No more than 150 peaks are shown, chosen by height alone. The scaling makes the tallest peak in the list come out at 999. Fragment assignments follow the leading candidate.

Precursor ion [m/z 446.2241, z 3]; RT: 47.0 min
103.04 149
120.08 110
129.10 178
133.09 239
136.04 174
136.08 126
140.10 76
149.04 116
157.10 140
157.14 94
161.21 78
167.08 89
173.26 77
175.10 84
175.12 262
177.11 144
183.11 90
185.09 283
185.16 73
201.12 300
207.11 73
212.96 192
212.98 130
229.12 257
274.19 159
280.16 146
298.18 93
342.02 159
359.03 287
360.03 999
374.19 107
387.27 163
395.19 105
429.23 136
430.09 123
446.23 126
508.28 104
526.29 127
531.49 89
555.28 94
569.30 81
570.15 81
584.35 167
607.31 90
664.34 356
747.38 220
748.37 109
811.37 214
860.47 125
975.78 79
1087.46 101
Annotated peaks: 664.34 -> y6 | 201.12 -> a2 | 175.12 -> y1 | 229.12 -> b2 | 747.38 -> y7-CH4SO | 811.37 -> y7 | 387.27 -> y3 | 274.19 -> y2 | 526.29 -> b5 | 860.47 -> y8-CH4SO | 395.19 -> b4-H2O | 508.28 -> b5-H2O | 298.18 -> a3 | 607.31 -> y5
Proposed peptide: IDPSIM(ox)GGM(diox)IVR, 0.85
Chemical formula: C55H97N15O19S2
Calculated mass: 1335.6527 Da
Explained intensity: 32%
Cleavages seen: 7 of 11
Source protein: ATP synthase peripheral stalk subunit OSCP, mitochondrial (ATP5PO, P13621)
Position in protein: 177-188
Taxon: Bos taurus
Order taken from the database: I1-D2, P3-I5, G8-M9

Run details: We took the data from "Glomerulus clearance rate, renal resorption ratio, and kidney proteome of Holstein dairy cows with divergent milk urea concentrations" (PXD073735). In terms of species, the sample is from Bos taurus. Sample details: strain: German Holstein; material: kidney cortex and medulla; medium: total mixed ration, 15% crude protein. Digestion of the proteins employed trypsin. Data acquired on Q Exactive HF.